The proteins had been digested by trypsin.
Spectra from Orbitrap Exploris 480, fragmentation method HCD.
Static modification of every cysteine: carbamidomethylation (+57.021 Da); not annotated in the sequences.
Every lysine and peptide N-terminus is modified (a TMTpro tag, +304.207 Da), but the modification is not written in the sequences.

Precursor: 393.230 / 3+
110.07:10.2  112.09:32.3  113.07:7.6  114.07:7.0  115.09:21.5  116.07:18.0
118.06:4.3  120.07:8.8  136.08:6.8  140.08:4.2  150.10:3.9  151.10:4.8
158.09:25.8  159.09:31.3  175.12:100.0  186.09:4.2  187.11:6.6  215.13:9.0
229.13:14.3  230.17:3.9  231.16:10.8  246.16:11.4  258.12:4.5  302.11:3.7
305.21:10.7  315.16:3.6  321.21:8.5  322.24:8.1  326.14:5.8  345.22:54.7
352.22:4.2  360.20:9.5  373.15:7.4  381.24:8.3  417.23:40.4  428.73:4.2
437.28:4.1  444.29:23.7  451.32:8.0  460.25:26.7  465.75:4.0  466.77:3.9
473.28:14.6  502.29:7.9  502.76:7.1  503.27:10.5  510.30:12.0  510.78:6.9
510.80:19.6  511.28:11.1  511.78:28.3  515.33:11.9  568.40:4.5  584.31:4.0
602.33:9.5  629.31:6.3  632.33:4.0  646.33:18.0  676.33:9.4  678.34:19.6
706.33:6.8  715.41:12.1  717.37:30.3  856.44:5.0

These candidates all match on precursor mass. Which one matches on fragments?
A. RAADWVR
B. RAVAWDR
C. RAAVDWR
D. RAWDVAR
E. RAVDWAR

D. Count of matched b and y ions: 5 for A, 5 for B, 5 for C, 9 for D and 7 for E.

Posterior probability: 0.99
Fragment assignments:
112.09	Imm-R-NH3
158.09	y1-NH3
159.09	Imm-W
175.12	y1
229.13	y2-NH3
231.16	b1++
246.16	y2
258.12	int AW
302.11	int WD
305.21	whole tag
315.16	y5-NH3++
345.22	y3
373.15	int AWD
417.23	b4++
460.25	y4
466.77	b5++
515.33	b2-NH3
646.33	y5
717.37	y6